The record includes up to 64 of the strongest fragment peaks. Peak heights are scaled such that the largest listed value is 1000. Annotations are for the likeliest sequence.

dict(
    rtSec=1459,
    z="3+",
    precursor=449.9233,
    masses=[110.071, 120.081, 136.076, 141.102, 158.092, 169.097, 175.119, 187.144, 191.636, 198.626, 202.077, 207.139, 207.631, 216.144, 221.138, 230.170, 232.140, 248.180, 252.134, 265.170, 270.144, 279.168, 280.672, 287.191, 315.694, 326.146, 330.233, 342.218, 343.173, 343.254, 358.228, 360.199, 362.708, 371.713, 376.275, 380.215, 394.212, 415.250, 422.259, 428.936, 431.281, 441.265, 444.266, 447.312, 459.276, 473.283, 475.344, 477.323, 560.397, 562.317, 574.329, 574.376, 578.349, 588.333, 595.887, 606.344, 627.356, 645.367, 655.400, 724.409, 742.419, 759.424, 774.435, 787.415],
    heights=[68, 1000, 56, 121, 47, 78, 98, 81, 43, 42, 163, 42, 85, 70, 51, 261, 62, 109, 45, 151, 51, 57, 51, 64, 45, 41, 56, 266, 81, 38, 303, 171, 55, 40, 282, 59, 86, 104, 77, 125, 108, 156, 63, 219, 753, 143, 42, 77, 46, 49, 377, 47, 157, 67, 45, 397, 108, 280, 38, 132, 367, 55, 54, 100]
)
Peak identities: y1 +R (175.119) | y2 +G (232.140) | y3 +Q (360.199) | y4 +I (473.283) | y5 +T (574.329) | y6 +A (645.367) | y7 +P (742.419) | y7++ (371.713) | b1 +[TMT6plex]-Q (358.228) | b2 +T (459.276) | b3 +F (606.344) | b5 +PA (774.435) | y1-NH3 (158.092) | y3-NH3 (343.173) | y6-H2O (627.356) | y7-H2O (724.409) | y7-H2O++ (362.708) | b2-H2O (441.265) | b3-H2O (588.333) | a1 (330.233) | a2 (431.281) | a3 (578.349) | internal-PA-CO (141.102) | internal-PA (169.097) | internal-PAT-H2O (252.134) | internal-PAT (270.144) | Imm-F (120.081) | cleaved tag (230.170)
Likeliest peptide: [TMT6plex]-QTFPATIQGR - 99%
Modifications: a TMT 6/10/11-plex tag on the N-terminus | Calculated monoisotopic mass: 1346.7509 Da | Bonds covered: 9 of 9 | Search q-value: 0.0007 | Measured neutral mass: 1346.748 Da

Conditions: organism=Chryseobacterium sp. P567. Sample details: strain: WX1; material: cells; time: 24 h; medium: doxycycline degradation medium. The proteins had been digested by trypsin. Mass spectrometer Orbitrap Exploris 480, fragmentation HCD.